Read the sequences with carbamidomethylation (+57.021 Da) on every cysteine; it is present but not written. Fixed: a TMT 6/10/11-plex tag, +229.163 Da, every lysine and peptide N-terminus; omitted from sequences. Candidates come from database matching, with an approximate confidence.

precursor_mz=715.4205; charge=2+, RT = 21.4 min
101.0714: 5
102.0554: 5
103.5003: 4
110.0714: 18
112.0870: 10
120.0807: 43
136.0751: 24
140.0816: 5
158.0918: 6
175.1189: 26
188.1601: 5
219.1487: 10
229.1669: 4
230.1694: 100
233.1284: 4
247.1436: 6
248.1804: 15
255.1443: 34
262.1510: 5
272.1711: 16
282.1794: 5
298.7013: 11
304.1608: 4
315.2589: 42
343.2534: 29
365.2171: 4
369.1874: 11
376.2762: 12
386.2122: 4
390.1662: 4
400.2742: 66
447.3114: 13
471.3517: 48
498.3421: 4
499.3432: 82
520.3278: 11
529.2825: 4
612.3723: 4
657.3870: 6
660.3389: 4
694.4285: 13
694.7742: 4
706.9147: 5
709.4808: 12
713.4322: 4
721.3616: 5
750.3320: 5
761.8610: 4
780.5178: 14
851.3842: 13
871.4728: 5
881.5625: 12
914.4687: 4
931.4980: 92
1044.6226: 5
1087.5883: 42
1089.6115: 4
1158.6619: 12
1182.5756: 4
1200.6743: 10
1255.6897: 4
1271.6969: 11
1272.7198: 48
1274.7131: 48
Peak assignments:
112.0870,imm R-17
136.0751,imm Y
158.0918,y1-17
175.1189,y1
230.1694,intact tag
255.1443,y2-17
272.1711,y2
282.1794,internal PIA
315.2589,a1
343.2534,b1
369.1874,y3-17
386.2122,y3
400.2742,b2
471.3517,a3
499.3432,b3
706.9147,precursor-17(2+)
709.4808,b5
721.3616,y6
780.5178,b6
881.5625,b7
914.4687,y8-17
931.4980,y8
1044.6226,b8
1087.5883,y10
1158.6619,b9
Potential peptides:
#1 IGVPIATYNPR [99%]
Formula: C63[13C]4H109N16[15N]O17; Intensity explained: 65%; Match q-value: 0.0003; Protein: Histidine phosphatase family protein (D0Y83_05595, A0A5P6NA07); Protein's organism: Qipengyuania flava; Precursor neutral mass: 1428.826 Da

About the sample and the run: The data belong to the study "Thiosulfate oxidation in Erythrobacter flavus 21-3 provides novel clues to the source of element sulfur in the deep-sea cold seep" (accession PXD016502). The specimen is from Qipengyuania flava. Conditions of this sample: strain: 21-3; genome: CP032228; material: cells; genotype: wild type; medium: 2216E marine broth in artificial seawater. The peptides come from proteins digested with trypsin. Which instrument and fragmentation? Q Exactive Plus and HCD.